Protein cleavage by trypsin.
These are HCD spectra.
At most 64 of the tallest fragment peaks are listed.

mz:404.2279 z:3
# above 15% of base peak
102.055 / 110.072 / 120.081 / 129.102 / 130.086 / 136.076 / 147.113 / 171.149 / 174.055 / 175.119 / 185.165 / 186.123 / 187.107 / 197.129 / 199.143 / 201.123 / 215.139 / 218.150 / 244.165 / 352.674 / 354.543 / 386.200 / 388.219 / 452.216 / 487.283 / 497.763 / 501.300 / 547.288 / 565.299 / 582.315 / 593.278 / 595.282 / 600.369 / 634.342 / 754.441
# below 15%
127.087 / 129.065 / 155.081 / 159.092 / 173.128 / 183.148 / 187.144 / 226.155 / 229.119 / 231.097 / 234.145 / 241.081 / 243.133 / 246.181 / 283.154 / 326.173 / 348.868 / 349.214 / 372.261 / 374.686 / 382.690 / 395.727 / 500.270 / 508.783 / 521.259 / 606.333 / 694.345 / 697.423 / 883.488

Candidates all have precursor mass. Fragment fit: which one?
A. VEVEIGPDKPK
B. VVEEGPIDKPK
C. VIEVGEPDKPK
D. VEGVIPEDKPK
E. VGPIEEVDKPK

Pick B, VVEEGPIDKPK. Counting the matched b and y ions gives 7 for A, 10 for B, 4 for C, 5 for D and 4 for E.

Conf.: high
Annotation: 102.055 [E immonium]; 129.102 [y1-H2O]; 130.086 [y1-NH3]; 147.113 [y1]; 171.149 [a2]; 199.143 [b2]; 226.155 [y2-H2O]; 244.165 [y2]; 326.173 [int PID]; 349.214 [y6^2]; 372.261 [y3]; 487.283 [y4]; 497.763 [y9-H2O^2]; 600.369 [y5]; 697.423 [y6]; 754.441 [y7]; 883.488 [y8]